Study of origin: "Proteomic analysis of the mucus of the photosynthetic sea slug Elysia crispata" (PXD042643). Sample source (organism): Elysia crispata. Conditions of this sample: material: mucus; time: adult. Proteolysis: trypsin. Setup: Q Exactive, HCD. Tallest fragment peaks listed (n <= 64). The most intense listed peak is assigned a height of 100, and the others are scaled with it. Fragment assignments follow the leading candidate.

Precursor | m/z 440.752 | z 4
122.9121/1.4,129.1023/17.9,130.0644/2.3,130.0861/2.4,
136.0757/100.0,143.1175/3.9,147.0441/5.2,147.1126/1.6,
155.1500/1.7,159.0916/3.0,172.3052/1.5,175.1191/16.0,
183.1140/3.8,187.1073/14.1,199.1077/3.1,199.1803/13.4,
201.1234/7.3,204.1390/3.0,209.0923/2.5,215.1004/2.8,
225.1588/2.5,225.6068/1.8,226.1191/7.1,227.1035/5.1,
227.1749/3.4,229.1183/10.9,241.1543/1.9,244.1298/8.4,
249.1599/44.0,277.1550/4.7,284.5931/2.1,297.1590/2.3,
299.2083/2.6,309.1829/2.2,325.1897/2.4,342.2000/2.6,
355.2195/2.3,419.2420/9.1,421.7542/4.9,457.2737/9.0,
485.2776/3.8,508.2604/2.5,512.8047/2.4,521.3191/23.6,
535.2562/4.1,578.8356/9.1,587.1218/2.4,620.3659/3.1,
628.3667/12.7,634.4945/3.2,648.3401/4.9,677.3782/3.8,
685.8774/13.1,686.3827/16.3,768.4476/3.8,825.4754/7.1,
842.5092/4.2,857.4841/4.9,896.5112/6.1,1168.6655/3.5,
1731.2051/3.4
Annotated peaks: y1 at 175.1191, y3 at 419.2420, y7 at 842.5092, y7 2+ at 421.7542, y8 2+ at 457.2737, y9 2+ at 521.3191, y10 2+ at 578.8356, y11 2+ at 628.3667, y12 2+ at 685.8774, b2 at 277.1550, y6-NH3 at 768.4476, y7-NH3 at 825.4754, y8-NH3 at 896.5112, y9-NH3 2+ at 512.8047, y12-NH3 2+ at 677.3782, a2 at 249.1599, int. II-CO at 199.1803, int. ID-CO at 201.1234, int. AGP at 226.1191, int. II at 227.1749, int. ID at 229.1183, int. DK at 244.1298, int. IID at 342.2000, Y immonium at 136.0757, y12 2+ isotope at 686.3827
Best candidate: YIIDVDKAGPLRPFR
Confidence: 99%
Competing matches: none in contention
PTMs: none | Formula: C82H130N22O21 | Calculated monoisotopic mass: 1758.9781 Da | Explained intensity: 72% | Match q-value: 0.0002 | Species: Elysia crispata | Neutral mass: 1758.979 Da | Order not shown by the fragments: Y1-I2, G9-R12, P13-F14